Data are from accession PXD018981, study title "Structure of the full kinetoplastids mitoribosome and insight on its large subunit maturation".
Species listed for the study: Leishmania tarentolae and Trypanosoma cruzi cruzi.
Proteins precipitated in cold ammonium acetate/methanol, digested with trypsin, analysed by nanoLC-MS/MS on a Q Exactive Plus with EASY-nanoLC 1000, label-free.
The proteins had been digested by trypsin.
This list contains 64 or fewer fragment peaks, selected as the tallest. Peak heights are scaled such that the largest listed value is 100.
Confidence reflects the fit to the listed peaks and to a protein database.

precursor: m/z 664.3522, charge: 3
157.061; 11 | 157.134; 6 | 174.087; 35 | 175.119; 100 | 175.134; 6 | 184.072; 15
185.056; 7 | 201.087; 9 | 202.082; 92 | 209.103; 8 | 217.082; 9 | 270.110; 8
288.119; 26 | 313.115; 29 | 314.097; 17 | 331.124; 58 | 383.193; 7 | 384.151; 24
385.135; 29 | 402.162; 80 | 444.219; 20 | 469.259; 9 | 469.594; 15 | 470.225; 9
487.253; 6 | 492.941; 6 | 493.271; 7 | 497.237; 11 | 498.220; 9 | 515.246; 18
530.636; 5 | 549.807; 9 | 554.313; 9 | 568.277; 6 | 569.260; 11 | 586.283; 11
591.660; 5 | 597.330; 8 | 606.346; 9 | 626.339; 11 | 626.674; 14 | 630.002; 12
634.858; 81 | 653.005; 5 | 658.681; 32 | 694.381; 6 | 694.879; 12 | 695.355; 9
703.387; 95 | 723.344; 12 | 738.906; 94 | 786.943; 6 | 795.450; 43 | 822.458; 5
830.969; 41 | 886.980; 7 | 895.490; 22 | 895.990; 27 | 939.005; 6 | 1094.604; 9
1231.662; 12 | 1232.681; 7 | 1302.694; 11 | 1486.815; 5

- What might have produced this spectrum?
  NSEALAHGLLQTGVRPGDR, probability 99%

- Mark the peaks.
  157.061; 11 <unknown> | 157.134; 6 <unknown> | 174.087; 35 <y3²⁺> | 175.119; 100 <y1> | 175.134; 6 <unknown> | 184.072; 15 <b2-H2O>
185.056; 7 <b2-NH3> | 201.087; 9 <internal EA> | 202.082; 92 <b2> | 209.103; 8 <internal AH> | 217.082; 9 <internal SE> | 270.110; 8 <internal PGD>
288.119; 26 <internal SEA> | 313.115; 29 <b3-H2O> | 314.097; 17 <b3-NH3> | 331.124; 58 <b3> | 383.193; 7 <unknown> | 384.151; 24 <b4-H2O>
385.135; 29 <b4-NH3> | 402.162; 80 <b4> | 444.219; 20 <y4> | 469.259; 9 <unknown> | 469.594; 15 <unknown> | 470.225; 9 <unknown>
487.253; 6 <a5> | 492.941; 6 <unknown> | 493.271; 7 <unknown> | 497.237; 11 <b5-H2O> | 498.220; 9 <b5-NH3> | 515.246; 18 <b5>
530.636; 5 <unknown> | 549.807; 9 <y10²⁺> | 554.313; 9 <y16³⁺> | 568.277; 6 <b6-H2O> | 569.260; 11 <b6-NH3> | 586.283; 11 <b6>
591.660; 5 <unknown> | 597.330; 8 <y17³⁺> | 606.346; 9 <y11²⁺> | 626.339; 11 <y12-NH3²⁺> | 626.674; 14 <unknown> | 630.002; 12 <unknown>
634.858; 81 <y12²⁺> | 653.005; 5 <unknown> | 658.681; 32 <precursor-NH3³⁺> | 694.381; 6 <y13-H2O²⁺> | 694.879; 12 <y13-NH3²⁺> | 695.355; 9 <unknown>
703.387; 95 <y13²⁺> | 723.344; 12 <b7> | 738.906; 94 <y14²⁺> | 786.943; 6 <y15-NH3²⁺> | 795.450; 43 <y15²⁺> | 822.458; 5 <y16-NH3²⁺>
830.969; 41 <y16²⁺> | 886.980; 7 <y17-NH3²⁺> | 895.490; 22 <y17²⁺> | 895.990; 27 <y17²⁺ 13C> | 939.005; 6 <y18²⁺> | 1094.604; 9 <unknown>
1231.662; 12 <unknown> | 1232.681; 7 <unknown> | 1302.694; 11 <unknown> | 1486.815; 5 <unknown>